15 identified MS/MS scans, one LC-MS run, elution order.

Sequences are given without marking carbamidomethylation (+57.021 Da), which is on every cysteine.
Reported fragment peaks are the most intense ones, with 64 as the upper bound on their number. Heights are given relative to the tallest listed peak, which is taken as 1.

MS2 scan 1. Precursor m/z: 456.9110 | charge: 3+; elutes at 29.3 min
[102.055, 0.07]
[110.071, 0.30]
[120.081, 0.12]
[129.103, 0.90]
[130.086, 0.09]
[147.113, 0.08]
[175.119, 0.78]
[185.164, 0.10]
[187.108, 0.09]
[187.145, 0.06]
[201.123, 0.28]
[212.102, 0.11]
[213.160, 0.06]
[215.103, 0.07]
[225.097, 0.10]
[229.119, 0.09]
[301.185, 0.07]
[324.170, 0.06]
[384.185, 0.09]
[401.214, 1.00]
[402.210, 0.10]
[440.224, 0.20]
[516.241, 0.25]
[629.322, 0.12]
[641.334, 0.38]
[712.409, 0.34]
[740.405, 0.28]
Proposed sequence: ANREIGVLDPER [0.90]
Elemental formula: C57H97N19O20 | Measured neutral mass: 1367.711 Da
Fragment annotation: immonium E 102.055 | y1 175.119 | int(VL-CO) 185.164 | int(LD-CO) 201.123 | int(VL) 213.160 | int(LD) 229.119 | y3-NH3 384.185 | y3 401.214 | y4 516.241 | y5 629.322 | b6 641.334 | a7 712.409 | b7 740.405

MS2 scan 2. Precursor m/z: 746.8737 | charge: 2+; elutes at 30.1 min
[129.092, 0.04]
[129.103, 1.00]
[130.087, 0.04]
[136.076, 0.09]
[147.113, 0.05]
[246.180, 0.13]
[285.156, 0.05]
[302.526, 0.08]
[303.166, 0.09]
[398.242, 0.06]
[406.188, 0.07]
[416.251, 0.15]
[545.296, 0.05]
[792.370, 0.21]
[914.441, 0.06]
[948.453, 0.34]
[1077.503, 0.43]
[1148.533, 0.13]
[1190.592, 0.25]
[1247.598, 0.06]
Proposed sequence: SSKIEGVSIADACR [0.90]
Elemental formula: C60H105N19O23S | Measured neutral mass: 1491.733 Da
Fragment annotation: b3-H2O 285.156 | b3 303.166 | b4-H2O 398.242 | y3 406.188 | b4 416.251 | b5 545.296 | y7 792.370 | y9 948.453 | y10 1077.503 | y11 1190.592

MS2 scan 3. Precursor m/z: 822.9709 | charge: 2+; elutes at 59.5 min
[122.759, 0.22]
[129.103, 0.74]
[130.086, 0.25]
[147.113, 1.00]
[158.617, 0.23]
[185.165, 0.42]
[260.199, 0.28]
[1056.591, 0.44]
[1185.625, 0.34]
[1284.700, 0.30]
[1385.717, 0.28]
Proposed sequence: LVTFGRDPAVEVTIK [0.90]
Elemental formula: C75H125N19O22 | Measured neutral mass: 1643.927 Da
Fragment annotation: y1-H2O 129.103 | y1-NH3 130.086 | y1 147.113 | a2 185.165 | y2 260.199 | b10 1056.591 | b11 1185.625 | b12 1284.700 | b13 1385.717

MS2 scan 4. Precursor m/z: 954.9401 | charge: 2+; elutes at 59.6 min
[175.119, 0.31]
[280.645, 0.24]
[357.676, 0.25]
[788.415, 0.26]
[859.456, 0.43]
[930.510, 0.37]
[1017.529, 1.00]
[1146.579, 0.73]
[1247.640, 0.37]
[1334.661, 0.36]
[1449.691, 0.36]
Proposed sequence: GVDSTDSTESAAEAASALAR [0.90]
Elemental formula: C75H125N23O35 | Measured neutral mass: 1907.866 Da
Fragment annotation: y1 175.119 | y8 788.415 | y9 859.456 | y10 930.510 | y11 1017.529 | y12 1146.579 | y13 1247.640 | y14 1334.661 | y15 1449.691

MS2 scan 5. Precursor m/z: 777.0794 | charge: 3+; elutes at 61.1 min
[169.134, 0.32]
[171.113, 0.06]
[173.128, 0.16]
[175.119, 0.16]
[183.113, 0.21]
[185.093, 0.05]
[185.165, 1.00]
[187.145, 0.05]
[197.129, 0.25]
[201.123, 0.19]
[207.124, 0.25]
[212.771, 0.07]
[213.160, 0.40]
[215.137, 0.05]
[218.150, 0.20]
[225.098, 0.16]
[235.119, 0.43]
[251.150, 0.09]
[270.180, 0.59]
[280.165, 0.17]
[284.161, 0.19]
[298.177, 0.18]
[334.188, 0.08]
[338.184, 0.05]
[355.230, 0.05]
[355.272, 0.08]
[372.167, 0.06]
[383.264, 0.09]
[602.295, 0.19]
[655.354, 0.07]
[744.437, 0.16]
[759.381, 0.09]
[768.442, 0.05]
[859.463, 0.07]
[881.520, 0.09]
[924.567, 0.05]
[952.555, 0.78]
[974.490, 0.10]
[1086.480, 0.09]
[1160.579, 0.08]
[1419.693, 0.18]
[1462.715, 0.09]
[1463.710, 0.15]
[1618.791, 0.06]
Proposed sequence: IVGLFSHLSNTSVDDDRAALAK [0.90]
Elemental formula: C101H165N29O34 | Measured neutral mass: 2328.216 Da
Fragment annotation: a2 185.165 | y2-NH3 201.123 | b2 213.160 | y2 218.150 | b3 270.180 | int(SHL) 338.184 | a4 355.272 | int(FSH) 372.167 | b4 383.264 | y7 744.437 | y8 859.463 | y9 974.490 | y14 1462.715 | y14 iso1 1463.710

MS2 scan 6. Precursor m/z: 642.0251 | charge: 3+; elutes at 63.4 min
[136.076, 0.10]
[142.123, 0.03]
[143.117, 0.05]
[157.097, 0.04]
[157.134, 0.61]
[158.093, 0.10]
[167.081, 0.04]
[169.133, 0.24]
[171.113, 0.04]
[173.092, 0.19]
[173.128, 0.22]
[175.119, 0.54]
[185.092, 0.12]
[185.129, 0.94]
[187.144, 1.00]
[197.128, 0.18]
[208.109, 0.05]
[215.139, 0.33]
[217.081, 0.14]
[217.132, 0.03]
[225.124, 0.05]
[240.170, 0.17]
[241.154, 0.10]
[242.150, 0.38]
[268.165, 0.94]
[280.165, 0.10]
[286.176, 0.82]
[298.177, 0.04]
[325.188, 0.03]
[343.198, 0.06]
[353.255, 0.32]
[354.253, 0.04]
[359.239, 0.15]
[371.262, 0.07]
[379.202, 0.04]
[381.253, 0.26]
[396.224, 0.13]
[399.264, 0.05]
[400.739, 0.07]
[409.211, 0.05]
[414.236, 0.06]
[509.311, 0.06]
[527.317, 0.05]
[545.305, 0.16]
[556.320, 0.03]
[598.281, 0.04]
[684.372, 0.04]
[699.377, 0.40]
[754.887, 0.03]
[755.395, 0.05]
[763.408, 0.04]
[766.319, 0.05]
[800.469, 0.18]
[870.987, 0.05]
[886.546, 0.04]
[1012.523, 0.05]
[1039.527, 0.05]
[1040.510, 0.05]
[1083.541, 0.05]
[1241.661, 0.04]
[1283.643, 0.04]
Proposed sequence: LATIQPSIANDVRGELAR [0.90]
Elemental formula: C82H142N26O27 | Measured neutral mass: 1923.053 Da
Fragment annotation: int(PS-CO) 157.097 | a2 157.134 | y1-NH3 158.093 | int(PS-H2O) 167.081 | int(AT) 173.092 | y1 175.119 | int(PS) 185.092 | b2 185.129 | int(TI-CO) 187.144 | int(TI-H2O) 197.128 | int(TI) 215.139 | int(IQ) 242.150 | b3-H2O 268.165 | int(PSI-H2O) 280.165 | b3 286.176 | int(PSI) 298.177 | int(TIQ-H2O) 325.188 | int(TIQ) 343.198 | y3 359.239 | a4 371.262 | b4-H2O 381.253 | b4 399.264 | y7^2 400.739 | int(ATIQ) 414.236 | b5-H2O 509.311 | b5 527.317 | y5 545.305 | int(PSIAND) 598.281 | y6-NH3 684.372 | y13^2 699.377 | y14-NH3^2 754.887 | y14-NH3^2 iso1 755.395 | y14^2 763.408 | y7 800.469 | y9-NH3 1012.523

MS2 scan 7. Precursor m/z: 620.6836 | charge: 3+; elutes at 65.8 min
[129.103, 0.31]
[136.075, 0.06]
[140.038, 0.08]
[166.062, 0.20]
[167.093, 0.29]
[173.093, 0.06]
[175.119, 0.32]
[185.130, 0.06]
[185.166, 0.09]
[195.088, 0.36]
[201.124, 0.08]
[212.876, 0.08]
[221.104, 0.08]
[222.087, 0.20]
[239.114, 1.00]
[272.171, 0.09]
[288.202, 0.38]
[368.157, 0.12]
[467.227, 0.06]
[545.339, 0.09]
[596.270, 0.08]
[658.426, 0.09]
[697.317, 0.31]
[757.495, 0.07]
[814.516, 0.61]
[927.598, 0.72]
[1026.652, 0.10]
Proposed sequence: THESLEHVLGVIKELR [0.99]
Elemental formula: C82H138N24O25 | Measured neutral mass: 1859.029 Da
Fragment annotation: y1 175.119 | int(SL) 201.124 | b2-H2O 221.104 | b2 239.114 | y2 288.202 | b3 368.157 | b8^2 467.227 | y4 545.339 | y5 658.426 | b6 697.317 | y6 757.495 | y7 814.516 | y8 927.598

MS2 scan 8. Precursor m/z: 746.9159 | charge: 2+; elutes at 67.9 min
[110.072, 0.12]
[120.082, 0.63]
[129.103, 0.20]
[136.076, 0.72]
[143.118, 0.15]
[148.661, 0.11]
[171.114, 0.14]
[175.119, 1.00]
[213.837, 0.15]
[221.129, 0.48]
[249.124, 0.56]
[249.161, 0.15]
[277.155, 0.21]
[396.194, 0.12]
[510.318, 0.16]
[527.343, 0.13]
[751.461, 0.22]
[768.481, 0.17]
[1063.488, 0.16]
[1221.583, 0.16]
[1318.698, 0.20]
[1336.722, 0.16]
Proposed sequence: TFFESIGAIPVRR [0.90]
Elemental formula: C69H109N19O18 | Measured neutral mass: 1491.817 Da
Fragment annotation: immonium F 120.082 | int(IG-CO) 143.118 | int(IG) 171.114 | y1 175.119 | a2 221.129 | b2 249.124 | b3 396.194 | y4-NH3 510.318 | y4 527.343 | y7-NH3 751.461 | y7 768.481 | b12 1318.698

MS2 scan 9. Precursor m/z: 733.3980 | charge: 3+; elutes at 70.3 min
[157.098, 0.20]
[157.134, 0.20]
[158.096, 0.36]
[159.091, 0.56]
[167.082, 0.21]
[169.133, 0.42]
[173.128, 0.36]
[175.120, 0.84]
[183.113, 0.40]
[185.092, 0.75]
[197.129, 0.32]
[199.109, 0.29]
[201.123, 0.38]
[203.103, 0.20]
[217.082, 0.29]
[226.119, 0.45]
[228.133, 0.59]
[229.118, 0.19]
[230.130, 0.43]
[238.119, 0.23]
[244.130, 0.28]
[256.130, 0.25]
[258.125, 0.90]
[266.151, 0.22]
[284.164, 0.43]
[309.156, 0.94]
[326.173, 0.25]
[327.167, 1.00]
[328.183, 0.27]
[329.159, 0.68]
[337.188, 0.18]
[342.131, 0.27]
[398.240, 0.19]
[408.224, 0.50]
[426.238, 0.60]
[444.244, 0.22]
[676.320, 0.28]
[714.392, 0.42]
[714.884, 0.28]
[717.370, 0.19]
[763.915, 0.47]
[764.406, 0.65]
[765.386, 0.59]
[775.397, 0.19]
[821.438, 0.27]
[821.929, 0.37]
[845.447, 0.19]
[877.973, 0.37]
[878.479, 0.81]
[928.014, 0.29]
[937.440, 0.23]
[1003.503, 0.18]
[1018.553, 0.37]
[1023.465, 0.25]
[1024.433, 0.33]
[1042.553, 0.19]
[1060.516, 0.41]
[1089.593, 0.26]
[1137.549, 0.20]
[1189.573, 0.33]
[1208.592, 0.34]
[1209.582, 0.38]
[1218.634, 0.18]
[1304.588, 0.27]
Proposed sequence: AATTVLDVPVEAGESLGTGVRR [0.90]
Elemental formula: C93H160N28O33 | Measured neutral mass: 2197.172 Da
Fragment annotation: y1 175.120 | b3-H2O 226.119 | b3 244.130 | int(PVE) 326.173 | b4-H2O 327.167 | b5-H2O 426.238 | b5 444.244 | y14^2 714.392 | y15^2 763.915 | y16^2 821.438 | y17^2 877.973

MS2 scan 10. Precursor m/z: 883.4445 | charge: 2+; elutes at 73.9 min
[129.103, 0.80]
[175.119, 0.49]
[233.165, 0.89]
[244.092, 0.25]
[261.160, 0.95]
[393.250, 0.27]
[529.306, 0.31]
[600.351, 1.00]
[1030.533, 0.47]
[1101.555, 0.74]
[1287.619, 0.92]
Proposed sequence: LFFAGEATDVDAPGTVR [0.90]
Elemental formula: C79H120N20O26 | Measured neutral mass: 1764.874 Da
Fragment annotation: y1 175.119 | a2 233.165 | b2 261.160 | y5 529.306 | y6 600.351 | y11 1101.555 | y13 1287.619

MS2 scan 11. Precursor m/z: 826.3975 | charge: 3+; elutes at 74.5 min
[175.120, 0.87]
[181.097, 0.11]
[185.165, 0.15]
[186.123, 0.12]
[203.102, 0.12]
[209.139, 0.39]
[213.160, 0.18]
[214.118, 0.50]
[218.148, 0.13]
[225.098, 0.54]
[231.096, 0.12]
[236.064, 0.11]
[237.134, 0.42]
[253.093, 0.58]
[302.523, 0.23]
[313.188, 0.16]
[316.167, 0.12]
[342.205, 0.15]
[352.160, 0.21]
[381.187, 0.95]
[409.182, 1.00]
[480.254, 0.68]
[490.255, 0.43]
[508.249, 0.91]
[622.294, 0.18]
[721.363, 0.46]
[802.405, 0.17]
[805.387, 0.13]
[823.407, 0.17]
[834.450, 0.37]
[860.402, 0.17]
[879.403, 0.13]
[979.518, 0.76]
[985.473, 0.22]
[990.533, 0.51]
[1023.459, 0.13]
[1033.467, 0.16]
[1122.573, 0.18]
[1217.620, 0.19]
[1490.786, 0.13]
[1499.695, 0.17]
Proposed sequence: GVDHVNVIYEAGEDGPEAFFRR [0.90]
Elemental formula: C110H161N31O35 | Measured neutral mass: 2476.171 Da
Fragment annotation: y1 175.120 | y4^2 313.188 | int(VDH) 352.160 | a4 381.187 | b4 409.182 | a5 480.254 | y8^2 490.255 | b5 508.249 | b6 622.294 | b7 721.363 | b8 834.450 | y8 979.518 | y17^2 985.473

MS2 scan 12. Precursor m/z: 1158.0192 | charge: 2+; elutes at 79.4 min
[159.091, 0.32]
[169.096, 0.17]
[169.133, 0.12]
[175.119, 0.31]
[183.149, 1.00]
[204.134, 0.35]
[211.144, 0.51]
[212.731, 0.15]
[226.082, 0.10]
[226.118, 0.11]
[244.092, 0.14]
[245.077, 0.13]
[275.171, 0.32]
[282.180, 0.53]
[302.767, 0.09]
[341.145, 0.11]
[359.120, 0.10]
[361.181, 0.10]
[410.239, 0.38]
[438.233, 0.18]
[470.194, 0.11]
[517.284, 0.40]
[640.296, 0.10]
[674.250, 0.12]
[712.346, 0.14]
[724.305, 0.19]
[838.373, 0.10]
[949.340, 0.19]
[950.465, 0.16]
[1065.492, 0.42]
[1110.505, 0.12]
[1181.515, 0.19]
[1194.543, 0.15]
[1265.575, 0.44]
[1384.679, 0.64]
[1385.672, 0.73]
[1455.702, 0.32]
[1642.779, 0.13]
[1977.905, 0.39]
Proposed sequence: ENEDWWAPSKDATEAFYAGK [0.90]
Elemental formula: C105H143N25O35 | Measured neutral mass: 2314.024 Da
Fragment annotation: immonium W 159.091 | y2 204.134 | b2-H2O 226.082 | b2 244.092 | y3 275.171 | int(NED) 359.120 | y4 438.233 | y13 1384.679 | y13 iso1 1385.672 | y14 1455.702

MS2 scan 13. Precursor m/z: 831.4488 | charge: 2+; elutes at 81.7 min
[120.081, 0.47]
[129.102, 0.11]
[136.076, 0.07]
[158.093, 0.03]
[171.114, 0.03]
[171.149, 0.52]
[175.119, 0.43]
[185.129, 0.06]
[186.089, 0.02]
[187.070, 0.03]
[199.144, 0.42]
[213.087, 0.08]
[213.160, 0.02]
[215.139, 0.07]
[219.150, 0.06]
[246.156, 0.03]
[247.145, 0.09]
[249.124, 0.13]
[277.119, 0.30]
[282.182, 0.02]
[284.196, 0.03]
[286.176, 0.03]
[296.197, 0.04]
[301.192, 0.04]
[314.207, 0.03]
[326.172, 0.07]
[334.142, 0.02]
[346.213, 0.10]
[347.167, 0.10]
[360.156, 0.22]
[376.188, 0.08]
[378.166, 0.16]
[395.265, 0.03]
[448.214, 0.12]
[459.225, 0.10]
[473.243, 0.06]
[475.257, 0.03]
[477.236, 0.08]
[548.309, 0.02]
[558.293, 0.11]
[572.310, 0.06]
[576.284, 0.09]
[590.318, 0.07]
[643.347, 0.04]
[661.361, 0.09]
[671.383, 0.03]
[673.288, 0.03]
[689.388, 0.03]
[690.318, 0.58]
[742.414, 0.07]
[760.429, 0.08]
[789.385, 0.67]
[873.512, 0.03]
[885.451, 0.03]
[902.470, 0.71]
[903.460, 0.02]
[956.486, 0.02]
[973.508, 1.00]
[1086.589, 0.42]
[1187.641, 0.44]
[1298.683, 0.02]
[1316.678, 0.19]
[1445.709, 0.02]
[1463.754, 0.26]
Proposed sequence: VVFETLALVNQTGDR [0.99]
Elemental formula: C73H120N20O24 | Measured neutral mass: 1660.883 Da
Fragment annotation: immonium F 120.081 | y1-NH3 158.093 | a2 171.149 | y1 175.119 | int(LA) 185.129 | b2 199.144 | int(LV) 213.160 | int(TL) 215.139 | int(VF-CO) 219.150 | int(VF) 247.145 | int(FE-CO) 249.124 | int(FE) 277.119 | int(ALV) 284.196 | int(TLA) 286.176 | b3 346.213 | y3 347.167 | int(FET-H2O) 360.156 | int(VFE) 376.188 | int(FET) 378.166 | y4 448.214 | b4 475.257 | int(VFET) 477.236 | b5-H2O 558.293 | b6-H2O 671.383 | y6-NH3 673.288 | b6 689.388 | y6 690.318 | b7-H2O 742.414 | b7 760.429 | y7 789.385 | b8 873.512 | y8-NH3 885.451 | y8 902.470 | y9-NH3 956.486 | y9 973.508 | y10 1086.589 | y11 1187.641 | y12 1316.678 | y13 1463.754

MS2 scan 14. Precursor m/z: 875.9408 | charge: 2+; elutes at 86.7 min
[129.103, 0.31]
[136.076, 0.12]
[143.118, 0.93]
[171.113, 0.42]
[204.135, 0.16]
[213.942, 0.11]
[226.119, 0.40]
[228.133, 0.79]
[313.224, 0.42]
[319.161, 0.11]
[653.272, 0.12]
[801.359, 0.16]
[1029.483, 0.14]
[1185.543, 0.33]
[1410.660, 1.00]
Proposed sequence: GLGIPQGVLDSYTMDGK [0.90]
Elemental formula: C76H123N19O26S | Measured neutral mass: 1749.867 Da
Fragment annotation: y1-H2O 129.103 | immonium Y 136.076 | a2 143.118 | b2 171.113 | y2 204.135 | int(PQ) 226.119 | b3 228.133 | y3 319.161 | y7 801.359 | y11 1185.543 | y13 1410.660

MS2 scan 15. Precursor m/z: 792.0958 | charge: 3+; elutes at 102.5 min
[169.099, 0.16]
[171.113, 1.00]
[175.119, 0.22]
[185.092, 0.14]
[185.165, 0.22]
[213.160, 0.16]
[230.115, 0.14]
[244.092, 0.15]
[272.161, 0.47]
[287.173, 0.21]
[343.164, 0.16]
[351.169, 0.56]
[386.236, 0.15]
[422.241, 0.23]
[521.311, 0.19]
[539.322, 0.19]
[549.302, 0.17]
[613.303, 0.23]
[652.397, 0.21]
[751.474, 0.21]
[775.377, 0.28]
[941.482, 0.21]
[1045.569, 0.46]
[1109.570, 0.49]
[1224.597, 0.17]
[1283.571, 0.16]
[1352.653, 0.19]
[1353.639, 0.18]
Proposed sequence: GITPGIATVLVGADPASQLYVGM[+15.9949]K [0.90]
Elemental formula: C106H176N26O33S | Measured neutral mass: 2373.266 Da
Fragment annotation: int(PA) 169.099 | b2 171.113 | int(VL-CO) 185.165 | int(VL) 213.160 | int(GAD) 244.092 | b3 272.161 | y3-CH4SO 287.173 | int(VGAD) 343.164 | y3 351.169 | b6-H2O 521.311 | b6 539.322 | y5-CH4SO 549.302 | y5 613.303 | y8 941.482 | y10-CH4SO 1045.569 | y10 1109.570 | y11 1224.597 | y13 1352.653

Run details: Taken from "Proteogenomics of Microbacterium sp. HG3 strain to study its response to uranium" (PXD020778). Derived from Microbacterium sp. Proteins were separated by SDS-PAGE, gel bands were excised and digested with trypsin, and peptides were analysed by nanoLC-MS/MS with a 180-min gradient on a Q Exactive HF. Experimental condition: strain: HG3. The protease here was trypsin. For these measurements the instrument was Q Exactive HF.